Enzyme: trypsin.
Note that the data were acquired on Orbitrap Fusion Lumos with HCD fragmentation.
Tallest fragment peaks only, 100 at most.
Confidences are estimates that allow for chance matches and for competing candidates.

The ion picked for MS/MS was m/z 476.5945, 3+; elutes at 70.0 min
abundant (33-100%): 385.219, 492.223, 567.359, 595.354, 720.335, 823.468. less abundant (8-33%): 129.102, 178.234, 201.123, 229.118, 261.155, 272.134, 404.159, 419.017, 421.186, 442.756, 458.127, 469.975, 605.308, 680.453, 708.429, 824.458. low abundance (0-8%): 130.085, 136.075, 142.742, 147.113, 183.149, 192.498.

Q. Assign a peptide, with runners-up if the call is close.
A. DRLPLLDIAC(+57.02)NK (prob. 99%)

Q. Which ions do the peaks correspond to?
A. 595.354 = b5 | 492.223 = y4 | 823.468 = b7 | 385.219 = b3 | 720.335 = y6 | 567.359 = a5 | 129.102 = y1-H2O | 261.155 = y2 | 201.123 = int(LD-CO) | 229.118 = int(LD) | 421.186 = y3 | 605.308 = y5 | 272.134 = b2 | 404.159 = y3-NH3 | 130.085 = y1-NH3 | 147.113 = y1

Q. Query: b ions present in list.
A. b2, b3, b5 and b7.

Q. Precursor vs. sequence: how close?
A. Against the calculated m/z of 476.5940, the error is +1.0 ppm.